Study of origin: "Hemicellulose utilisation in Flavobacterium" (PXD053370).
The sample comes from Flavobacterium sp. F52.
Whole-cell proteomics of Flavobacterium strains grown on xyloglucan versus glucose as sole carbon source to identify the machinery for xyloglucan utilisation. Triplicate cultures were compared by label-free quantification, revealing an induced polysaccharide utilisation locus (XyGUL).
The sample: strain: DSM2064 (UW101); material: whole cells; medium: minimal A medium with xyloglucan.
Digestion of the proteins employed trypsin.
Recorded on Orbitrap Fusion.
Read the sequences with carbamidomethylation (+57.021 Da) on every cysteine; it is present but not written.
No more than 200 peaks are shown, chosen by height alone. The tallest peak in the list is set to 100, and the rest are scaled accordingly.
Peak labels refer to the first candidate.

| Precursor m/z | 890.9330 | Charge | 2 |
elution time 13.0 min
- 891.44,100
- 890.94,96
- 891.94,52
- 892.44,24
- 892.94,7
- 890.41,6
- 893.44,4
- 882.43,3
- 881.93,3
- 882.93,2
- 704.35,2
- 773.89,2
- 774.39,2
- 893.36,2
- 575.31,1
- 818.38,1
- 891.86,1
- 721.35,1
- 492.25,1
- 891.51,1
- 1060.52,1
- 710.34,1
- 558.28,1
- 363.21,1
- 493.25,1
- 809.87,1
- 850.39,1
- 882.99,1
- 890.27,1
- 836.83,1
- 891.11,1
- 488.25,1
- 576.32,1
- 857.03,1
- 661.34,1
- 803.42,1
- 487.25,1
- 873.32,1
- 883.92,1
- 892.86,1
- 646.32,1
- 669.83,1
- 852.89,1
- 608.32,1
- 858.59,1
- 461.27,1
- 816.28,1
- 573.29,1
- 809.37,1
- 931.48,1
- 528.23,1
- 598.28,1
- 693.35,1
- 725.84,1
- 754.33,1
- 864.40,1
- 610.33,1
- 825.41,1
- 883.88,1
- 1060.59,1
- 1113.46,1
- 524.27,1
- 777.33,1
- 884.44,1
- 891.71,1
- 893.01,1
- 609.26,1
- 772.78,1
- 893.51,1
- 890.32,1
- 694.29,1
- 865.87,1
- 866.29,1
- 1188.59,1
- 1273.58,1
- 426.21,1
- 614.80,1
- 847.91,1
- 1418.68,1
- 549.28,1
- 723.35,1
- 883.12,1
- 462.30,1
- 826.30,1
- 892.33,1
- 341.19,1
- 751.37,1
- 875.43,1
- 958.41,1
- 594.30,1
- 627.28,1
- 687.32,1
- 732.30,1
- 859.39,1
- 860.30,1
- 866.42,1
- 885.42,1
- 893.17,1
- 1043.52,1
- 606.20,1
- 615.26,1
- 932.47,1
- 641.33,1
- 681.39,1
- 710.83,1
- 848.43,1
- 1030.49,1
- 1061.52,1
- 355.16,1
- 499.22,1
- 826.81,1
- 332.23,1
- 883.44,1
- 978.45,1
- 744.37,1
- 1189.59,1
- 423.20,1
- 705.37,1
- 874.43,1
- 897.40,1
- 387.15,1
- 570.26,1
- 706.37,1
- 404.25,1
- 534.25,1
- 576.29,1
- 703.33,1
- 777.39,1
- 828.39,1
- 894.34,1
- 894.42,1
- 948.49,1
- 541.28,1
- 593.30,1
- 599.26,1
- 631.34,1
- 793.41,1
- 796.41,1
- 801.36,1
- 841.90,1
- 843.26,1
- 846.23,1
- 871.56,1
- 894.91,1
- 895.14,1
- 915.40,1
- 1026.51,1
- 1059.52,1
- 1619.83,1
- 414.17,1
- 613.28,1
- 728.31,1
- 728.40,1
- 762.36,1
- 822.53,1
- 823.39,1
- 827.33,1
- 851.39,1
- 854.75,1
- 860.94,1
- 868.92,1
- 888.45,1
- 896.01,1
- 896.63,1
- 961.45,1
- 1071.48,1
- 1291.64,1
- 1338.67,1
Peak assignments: 332.23 = y_3+, 363.21 = b_3+, 461.27 = y_4+, 487.25 = KETQ internal, 492.25 = b_4+, 558.28 = y_5-NH3+, 575.31 = y_5+, 576.32 = y_5+ 13C, 593.30 = b_5+, 687.32 = y_6-NH3+, 693.35 = a_6+, 703.33 = b_6-H2O+, 704.35 = y_6+, 721.35 = b_6+, 773.89 = y_13++, 774.39 = y_13++ 13C, 803.42 = y_7+, 809.37 = b_14-NH3++, 809.87 = b_14-NH3++ 13C, 850.39 = b_7+, 851.39 = b_7+ 13C, 881.93 = precursor-H2O++, 882.43 = precursor-H2O++ 13C, 882.93 = precursor-H2O++ 13C2, 883.44 = precursor-H2O++ 13C3, 890.94 = precursor++, 891.44 = precursor++ 13C, 931.48 = y_8+, 978.45 = b_8+, 1059.52 = b_9-H2O+, 1060.52 = y_9+, 1061.52 = y_9+ 13C, 1188.59 = y_10+, 1189.59 = y_10+ 13C, 1418.68 = y_12+
Match: SFKETQEQVENEGKK (0.99)
Formula: C75H121N21O29; Theoretical neutral mass: 1779.8639 Da; Error: -7.0 ppm; Matched intensity: 65%; Order not fixed by the main ion series: S1-F2, G13-K15